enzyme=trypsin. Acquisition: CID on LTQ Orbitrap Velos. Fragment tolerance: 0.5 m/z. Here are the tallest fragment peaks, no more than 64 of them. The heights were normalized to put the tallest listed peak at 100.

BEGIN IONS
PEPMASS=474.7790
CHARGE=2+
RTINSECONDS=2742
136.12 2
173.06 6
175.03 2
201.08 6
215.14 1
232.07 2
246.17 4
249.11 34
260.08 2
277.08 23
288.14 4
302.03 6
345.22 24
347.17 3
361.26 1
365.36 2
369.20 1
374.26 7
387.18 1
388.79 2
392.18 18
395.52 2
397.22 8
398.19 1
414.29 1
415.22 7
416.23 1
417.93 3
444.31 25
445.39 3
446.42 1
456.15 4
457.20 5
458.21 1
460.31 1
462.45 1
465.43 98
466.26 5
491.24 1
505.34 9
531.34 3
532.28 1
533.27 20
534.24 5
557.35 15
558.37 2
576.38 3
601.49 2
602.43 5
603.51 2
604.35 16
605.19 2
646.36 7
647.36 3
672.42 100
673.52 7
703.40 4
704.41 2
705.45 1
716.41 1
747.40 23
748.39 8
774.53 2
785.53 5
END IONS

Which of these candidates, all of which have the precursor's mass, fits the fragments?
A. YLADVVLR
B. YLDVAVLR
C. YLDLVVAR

(C)

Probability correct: 99%
Annotated peaks: 246.17 [y2]; 345.22 [y3]; 444.31 [y4]; 557.35 [y5]; 672.42 [y6]; 785.53 [y7]; 277.08 [b2]; 392.18 [b3]; 505.34 [b4]; 604.35 [b5]; 703.40 [b6]; 374.26 [b3-H2O]; 249.11 [a2]; 576.38 [a5]; 465.43 [prec-H2O^2]; 445.39 [y4 isotope]; 558.37 [y5 isotope]; 605.19 [b5 isotope]; 673.52 [y6 isotope]; 704.41 [b6 isotope]